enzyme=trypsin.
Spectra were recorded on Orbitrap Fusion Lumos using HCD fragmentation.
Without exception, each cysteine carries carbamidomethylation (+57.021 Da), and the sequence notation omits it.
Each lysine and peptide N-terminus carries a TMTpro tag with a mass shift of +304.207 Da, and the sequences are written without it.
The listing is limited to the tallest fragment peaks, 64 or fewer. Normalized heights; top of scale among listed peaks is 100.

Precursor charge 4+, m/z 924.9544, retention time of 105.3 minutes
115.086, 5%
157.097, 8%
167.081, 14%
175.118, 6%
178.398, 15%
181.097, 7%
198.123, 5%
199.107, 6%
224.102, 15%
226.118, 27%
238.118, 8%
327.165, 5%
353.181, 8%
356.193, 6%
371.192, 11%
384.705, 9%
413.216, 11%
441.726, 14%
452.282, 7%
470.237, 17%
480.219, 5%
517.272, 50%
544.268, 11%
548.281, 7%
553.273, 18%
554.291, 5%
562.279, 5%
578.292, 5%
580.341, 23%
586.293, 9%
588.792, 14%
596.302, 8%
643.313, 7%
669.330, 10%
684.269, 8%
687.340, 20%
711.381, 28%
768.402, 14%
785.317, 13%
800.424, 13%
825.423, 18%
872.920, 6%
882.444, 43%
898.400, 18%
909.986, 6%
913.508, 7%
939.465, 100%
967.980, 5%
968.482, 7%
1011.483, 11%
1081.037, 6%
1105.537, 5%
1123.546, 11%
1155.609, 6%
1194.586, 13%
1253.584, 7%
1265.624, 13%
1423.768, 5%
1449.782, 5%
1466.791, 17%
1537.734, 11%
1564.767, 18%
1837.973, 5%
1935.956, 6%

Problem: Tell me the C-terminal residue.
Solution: Arginine (R)

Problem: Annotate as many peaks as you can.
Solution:
- y1, 175.118
- y5, 517.272
- y6, 684.269
- y7, 785.317
- y8, 898.400
- y9, 1011.483
- y11, 1253.584
- y14, 1564.767
- y18^2, 967.980
- b1, 452.282
- b3, 580.341
- b4, 711.381
- b5, 768.402
- b6, 825.423
- b7, 882.444
- b8, 939.465
- b10, 1123.546
- b11, 1194.586
- b12, 1265.624
- b16, 1537.734
- y6-H3PO4, 586.293
- y7-H3PO4, 687.340
- y8-H3PO4, 800.424
- y9-H3PO4, 913.508
- y11-H3PO4, 1155.609
- y14-H3PO4, 1466.791
- b10-H2O, 1105.537
- TP-H2O internal, 181.097
- PQ-CO internal, 198.123
- TP internal, 199.107
- PQ internal, 226.118
- TPQ internal, 327.165
- LNQ internal, 356.193
- PTAT internal, 371.192
- PTLNQ internal, 554.291
- PQPTAT internal, 596.302
- y18^2 M+1, 968.482

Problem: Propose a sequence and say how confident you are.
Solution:
* FGAMGGGGPSAAGGGTPQPTATPTLNQLLTS[Phospho]PSSAR - 98%

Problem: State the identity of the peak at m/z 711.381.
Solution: What appears at m/z 711.381 is b4, namely the first 4 residues (FGAM), charge 1+.

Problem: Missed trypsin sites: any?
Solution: No.

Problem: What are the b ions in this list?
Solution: b1, b3, b4, b5, b6, b7, b8, b10, b11, b12 and b16.